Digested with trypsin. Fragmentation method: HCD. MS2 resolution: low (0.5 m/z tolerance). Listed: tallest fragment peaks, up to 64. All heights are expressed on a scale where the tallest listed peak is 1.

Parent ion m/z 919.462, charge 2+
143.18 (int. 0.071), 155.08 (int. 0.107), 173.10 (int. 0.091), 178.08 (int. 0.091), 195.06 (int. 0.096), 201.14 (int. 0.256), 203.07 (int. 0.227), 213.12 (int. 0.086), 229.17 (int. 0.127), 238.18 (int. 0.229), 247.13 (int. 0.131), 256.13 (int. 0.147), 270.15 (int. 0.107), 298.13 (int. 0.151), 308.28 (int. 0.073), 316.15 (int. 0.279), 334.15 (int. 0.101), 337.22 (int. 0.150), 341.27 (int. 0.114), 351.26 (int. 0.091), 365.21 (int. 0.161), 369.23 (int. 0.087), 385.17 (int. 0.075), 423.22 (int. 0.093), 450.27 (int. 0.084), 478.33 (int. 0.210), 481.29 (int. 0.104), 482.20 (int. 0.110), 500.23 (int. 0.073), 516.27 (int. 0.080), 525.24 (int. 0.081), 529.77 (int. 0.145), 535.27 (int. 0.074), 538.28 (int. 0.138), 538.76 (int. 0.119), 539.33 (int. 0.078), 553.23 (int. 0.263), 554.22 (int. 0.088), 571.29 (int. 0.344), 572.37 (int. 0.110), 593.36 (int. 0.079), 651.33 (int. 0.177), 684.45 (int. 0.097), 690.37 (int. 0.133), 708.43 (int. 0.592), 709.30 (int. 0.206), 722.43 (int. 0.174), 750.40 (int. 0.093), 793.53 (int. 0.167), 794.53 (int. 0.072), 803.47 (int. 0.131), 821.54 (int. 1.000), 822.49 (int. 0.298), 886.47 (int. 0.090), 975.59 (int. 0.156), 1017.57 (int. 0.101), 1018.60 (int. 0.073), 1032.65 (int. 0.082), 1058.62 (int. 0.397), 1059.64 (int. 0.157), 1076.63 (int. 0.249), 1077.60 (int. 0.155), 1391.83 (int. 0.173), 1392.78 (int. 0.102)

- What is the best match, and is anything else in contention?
  AVGHLDDLPGTLSDLSDL
Confidence in the match: confident

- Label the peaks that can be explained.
  - y2, 247.13
- y3, 334.15
- y10, 1017.57
- b4, 365.21
- b5, 478.33
- b6, 593.36
- b7, 708.43
- b8, 821.54
- b10, 975.59
- b11, 1076.63
- b14, 1391.83
- y2-H2O, 229.17
- b7-H2O, 690.37
- b8-H2O, 803.47
- b11-H2O, 1058.62
- a2, 143.18
- a4, 337.22
- a5, 450.27
- a8, 793.53
- b7 13C, 709.30
- b8 13C, 822.49
- y10 13C, 1018.60
- b11-H2O 13C, 1059.64
- b11 13C, 1077.60
- b14 13C, 1392.78